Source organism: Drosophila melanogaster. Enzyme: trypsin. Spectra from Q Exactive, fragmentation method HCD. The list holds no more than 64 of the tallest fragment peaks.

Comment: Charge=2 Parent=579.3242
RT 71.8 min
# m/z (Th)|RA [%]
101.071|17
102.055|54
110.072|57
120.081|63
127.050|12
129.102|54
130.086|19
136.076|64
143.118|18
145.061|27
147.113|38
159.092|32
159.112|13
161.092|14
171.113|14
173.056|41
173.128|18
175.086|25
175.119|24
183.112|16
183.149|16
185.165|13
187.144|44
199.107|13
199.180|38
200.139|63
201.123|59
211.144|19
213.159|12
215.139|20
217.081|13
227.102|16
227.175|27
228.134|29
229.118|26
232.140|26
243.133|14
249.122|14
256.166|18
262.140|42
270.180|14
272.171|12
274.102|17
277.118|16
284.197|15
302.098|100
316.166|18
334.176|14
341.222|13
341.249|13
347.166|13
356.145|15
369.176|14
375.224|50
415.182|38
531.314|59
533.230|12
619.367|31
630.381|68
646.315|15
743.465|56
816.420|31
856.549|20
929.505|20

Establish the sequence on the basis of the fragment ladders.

A precursor at m/z 579.3242 with charge 2+ means a neutral mass of 1156.634 Da.

y ladder as read from the C-terminus, with water plus a proton (19.018) as the base:
y1 147.113: +128.095 = K
y2 262.140: +115.027 = D
y3 375.224: +113.084 = L/I
y? 531.314: +156.090 = a gap consistent with R, or G + V
y? 630.381: +99.067 = V
y? 743.465: +113.084 = L/I
y? 856.549: +113.084 = L/I
From the final y ion to the whole peptide (MH+): 301.09 = a gap consistent with D + W

b ladder as read from the N-terminus, with a proton (1.007) as the base:
b2 173.056: +172.049 = a gap consistent with D + G
b3 302.098: +129.042 = E
b4 415.182: +113.084 = L/I

That gives [172.049]ELLV[156.090]LDK; these steps do not settle the rest. Leu and Ile weigh the same, so both are written L.

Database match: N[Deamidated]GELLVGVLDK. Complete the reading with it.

Gap 172.049 -> N[Deamidated]G (172.048)
Gap 156.090 -> GV (156.090)
Total: 1156.634 Da calculated, 1156.634 Da from the precursor.

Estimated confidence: firm, 98%
What each peak is:
147.11 y1
262.14 y2
375.22 y3
531.31 y5
630.38 y6
743.47 y7
856.55 y8
173.06 b2
302.10 b3
415.18 b4
129.10 y1-H2O
130.09 y1-NH3
145.06 a2
274.10 a3
256.17 internal VGV
270.18 internal LVG
102.06 immonium E